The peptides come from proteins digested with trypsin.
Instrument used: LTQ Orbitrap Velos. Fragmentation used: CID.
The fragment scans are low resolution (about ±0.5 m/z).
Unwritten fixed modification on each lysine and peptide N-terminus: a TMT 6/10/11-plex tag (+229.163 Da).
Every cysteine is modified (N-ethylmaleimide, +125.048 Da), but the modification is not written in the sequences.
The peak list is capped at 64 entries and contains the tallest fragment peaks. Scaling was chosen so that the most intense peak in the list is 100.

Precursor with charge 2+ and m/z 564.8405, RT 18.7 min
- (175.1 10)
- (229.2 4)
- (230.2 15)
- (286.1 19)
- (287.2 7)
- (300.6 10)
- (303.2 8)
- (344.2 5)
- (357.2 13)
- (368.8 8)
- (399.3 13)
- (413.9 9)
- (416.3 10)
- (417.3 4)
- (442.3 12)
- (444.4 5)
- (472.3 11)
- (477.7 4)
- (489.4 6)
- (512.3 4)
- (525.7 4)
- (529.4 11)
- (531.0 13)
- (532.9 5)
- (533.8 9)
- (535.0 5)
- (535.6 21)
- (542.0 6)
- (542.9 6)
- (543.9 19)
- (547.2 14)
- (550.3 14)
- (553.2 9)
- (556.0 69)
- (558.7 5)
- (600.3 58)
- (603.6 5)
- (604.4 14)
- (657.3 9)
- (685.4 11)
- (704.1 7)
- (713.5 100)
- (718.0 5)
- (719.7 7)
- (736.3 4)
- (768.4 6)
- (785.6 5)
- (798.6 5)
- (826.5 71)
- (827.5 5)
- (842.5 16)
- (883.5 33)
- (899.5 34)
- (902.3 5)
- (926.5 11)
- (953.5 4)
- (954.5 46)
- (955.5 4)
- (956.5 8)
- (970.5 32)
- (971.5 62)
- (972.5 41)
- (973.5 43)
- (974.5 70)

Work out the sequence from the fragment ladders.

The precursor has m/z 564.8405 and charge 2+, which gives a neutral mass of 1127.666 Da.

The y series goes from the C-terminus, and its starting value is water plus a proton (19.018):
y1 175.1: +156.1 = R
y 303.2: +128.1 = perhaps Q, or A + G (order unknown)
y 416.3: +113.1 = L/I
y 529.4: +113.1 = L/I
y 657.3: +127.9 = Q
y 785.6: +128.3 = Q
y 842.5: +56.9 = G
Gap between the last y ion and the whole peptide (MH+): 286.2 = G with the terminal +229.16

b series, read from the N-terminus, starting from a proton (1.007):
b1 287.2: +286.2 = G with the terminal +229.16
b2 344.2: +57.0 = G
b3 472.3: +128.1 = Q
b4 600.3: +128.0 = Q
b5 713.5: +113.2 = L/I
b6 826.5: +113.0 = L/I
b7 883.5: +57.0 = G
b8 954.5: +71.0 = A
From the last b ion up to MH+ less water: 156.2 = R

Peptide matched to the spectrum: GGQQLLGAR, computed mass 1127.661 Da. Note that the steps do not separate L from I.

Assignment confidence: near certain
Annotated peaks: y1 (175.1), y2-NH3 (229.2), y3-NH3 (286.1), b1 (287.2), y3 (303.2), b2 (344.2), y4-NH3 (399.3), y4 (416.3), a3 (444.4), b3 (472.3), y5-NH3 (512.3), y5 (529.4), p-H2O++ (556.0), b4 (600.3), y6 (657.3), a5 (685.4), b5 (713.5), y7-NH3 (768.4), y7 (785.6), b6 (826.5), b6 isotope (827.5), y8 (842.5), b7 (883.5), a8 (926.5), b8 (954.5), b8 isotope (955.5)